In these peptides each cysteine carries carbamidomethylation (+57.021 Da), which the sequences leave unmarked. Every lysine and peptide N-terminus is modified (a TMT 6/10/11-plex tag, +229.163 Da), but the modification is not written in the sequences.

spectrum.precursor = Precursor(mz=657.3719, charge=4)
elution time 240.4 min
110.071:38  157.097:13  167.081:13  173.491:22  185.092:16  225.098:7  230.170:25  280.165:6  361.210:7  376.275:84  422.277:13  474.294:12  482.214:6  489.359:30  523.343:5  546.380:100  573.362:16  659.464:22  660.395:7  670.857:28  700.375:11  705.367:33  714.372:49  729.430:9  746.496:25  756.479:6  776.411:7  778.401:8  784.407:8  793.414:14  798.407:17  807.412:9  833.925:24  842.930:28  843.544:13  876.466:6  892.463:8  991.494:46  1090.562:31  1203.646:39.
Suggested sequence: MLVSSEDVLHSWAVPSLGLK, 0.99
Calculated monoisotopic mass: 2625.4606 Da
Intensity explained: 89%
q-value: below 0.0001
Observed mass: 2625.458 Da
Assignments:
  110.071 imm H
  157.097 int. PS-CO
  167.081 int. PS-H2O
  185.092 int. PS
  225.098 int. HS
  230.170 tag ion
  361.210 b1
  376.275 y1
  422.277 y6(2+)
  474.294 b2
  482.214 int. HSWA
  489.359 y2
  546.380 y3
  573.362 b3
  659.464 y4
  660.395 b4
  670.857 b10(2+)
  705.367 b11-H2O(2+)
  714.372 b11(2+)
  746.496 y5
  798.407 b12-H2O(2+)
  807.412 b12(2+)
  833.925 b13-H2O(2+)
  842.930 b13(2+)
  843.544 y6
  876.466 b6
  892.463 b14(2+)
  991.494 b7
  1090.562 b8
  1203.646 b9

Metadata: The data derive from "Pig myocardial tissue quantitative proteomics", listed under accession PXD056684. Sample: Sus scrofa domesticus. The sample: strain: Large White; material: myocardial tissue. The enzyme used for digestion was trypsin. The instrument in this experiment was Orbitrap Fusion; ions were fragmented by HCD.